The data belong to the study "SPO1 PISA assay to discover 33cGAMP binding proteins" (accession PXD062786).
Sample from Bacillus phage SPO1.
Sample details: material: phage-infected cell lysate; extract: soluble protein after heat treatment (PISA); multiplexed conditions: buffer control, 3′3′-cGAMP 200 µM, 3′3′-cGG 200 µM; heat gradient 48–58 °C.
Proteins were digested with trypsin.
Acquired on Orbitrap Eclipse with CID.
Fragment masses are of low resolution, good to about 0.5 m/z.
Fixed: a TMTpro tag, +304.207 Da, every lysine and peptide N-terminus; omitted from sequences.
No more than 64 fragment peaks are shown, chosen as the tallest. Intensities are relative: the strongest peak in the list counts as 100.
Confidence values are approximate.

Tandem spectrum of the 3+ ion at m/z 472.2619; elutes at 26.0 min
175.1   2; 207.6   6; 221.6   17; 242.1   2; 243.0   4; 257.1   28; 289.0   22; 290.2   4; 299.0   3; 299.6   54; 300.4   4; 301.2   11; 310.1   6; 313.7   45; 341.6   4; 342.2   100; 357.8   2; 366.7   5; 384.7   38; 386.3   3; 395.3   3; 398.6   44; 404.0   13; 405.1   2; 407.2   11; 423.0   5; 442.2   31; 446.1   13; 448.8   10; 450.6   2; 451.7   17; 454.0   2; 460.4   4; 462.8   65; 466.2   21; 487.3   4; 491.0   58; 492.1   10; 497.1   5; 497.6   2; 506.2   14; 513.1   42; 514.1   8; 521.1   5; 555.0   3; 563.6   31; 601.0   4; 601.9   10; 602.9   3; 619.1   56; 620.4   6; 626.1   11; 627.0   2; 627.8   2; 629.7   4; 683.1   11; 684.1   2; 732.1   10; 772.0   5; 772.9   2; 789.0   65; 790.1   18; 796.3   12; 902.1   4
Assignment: HAIGLQSDGGR
ID confidence: confident, 99%
Competing matches: none
Formula: C53[13C]7H100N18[15N]2O19
Calculated mass: 1413.7649 Da
Error: -0.7 ppm
Cleavages seen: 9 of 10
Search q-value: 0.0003
Peak annotations: {"b4^2": 342.2, "b6^2": 462.8, "y8": 789.0, "y5": 491.0, "y6": 619.1, "b3^2": 313.7, "b5^2": 398.6, "b2": 513.1, "b1": 442.2, "b8^2": 563.6, "b2^2": 257.1, "y3": 289.0, "precursor-H2O^3": 466.2, "y8 isotope": 790.1, "b1^2": 221.6, "y9^2": 451.7, "b7^2": 506.2, "y4": 404.0, "b5": 796.3, "b3": 626.1, "b4": 683.1, "y7": 732.1, "y5 isotope": 492.1, "b2 isotope": 514.1, "y6^2": 310.1, "y7^2": 366.7, "y10^2": 487.3, "y8^2": 395.3, "b3 isotope": 627.0, "b4 isotope": 684.1, "y4 isotope": 405.1, "y1": 175.1}